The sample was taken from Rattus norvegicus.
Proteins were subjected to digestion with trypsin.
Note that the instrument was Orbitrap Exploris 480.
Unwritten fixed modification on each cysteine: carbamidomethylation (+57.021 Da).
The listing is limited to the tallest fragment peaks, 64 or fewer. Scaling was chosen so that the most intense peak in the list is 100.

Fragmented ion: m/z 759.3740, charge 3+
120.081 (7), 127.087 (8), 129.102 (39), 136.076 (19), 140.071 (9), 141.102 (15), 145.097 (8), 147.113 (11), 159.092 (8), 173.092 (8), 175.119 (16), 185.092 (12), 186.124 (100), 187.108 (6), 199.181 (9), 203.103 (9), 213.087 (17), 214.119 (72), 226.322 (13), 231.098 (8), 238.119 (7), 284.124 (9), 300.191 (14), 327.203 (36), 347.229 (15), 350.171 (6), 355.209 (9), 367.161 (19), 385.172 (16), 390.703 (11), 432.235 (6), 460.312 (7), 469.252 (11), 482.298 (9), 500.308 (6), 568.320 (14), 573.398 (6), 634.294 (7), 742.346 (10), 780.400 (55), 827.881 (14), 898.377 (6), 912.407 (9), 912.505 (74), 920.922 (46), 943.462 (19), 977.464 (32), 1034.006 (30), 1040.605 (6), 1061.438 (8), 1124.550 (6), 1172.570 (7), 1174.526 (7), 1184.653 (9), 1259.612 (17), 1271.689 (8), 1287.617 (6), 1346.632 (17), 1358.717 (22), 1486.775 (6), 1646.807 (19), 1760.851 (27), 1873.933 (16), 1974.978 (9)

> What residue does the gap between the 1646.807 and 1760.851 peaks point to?
The residue mass of asparagine (N) is 114.043, which matches the gap of 114.044.

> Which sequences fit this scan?
ETATLNCQSSGSKPAAQLAWR
Assignment confidence: almost certain, 99%

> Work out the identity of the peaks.
imm(W) at 159.092; y1 at 175.119; a2 at 203.103; b2-H2O at 213.087; b2 at 231.098; b3-H2O at 284.124; b4-H2O at 385.172; y3 at 432.235; y8 at 912.505; y9 at 1040.605; y11 at 1184.653; y12 at 1271.689; y13 at 1358.717; y14 at 1486.775; y15 at 1646.807; y16 at 1760.851; y17 at 1873.933; y18 at 1974.978

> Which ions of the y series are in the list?
y1, y3, y8, y9, y11, y12, y13, y14, y15, y16, y17 and y18.

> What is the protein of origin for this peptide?
Cell adhesion molecule 3 (Cadm3, Q1WIM3), residues 144 to 164.

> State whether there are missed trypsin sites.
Zero.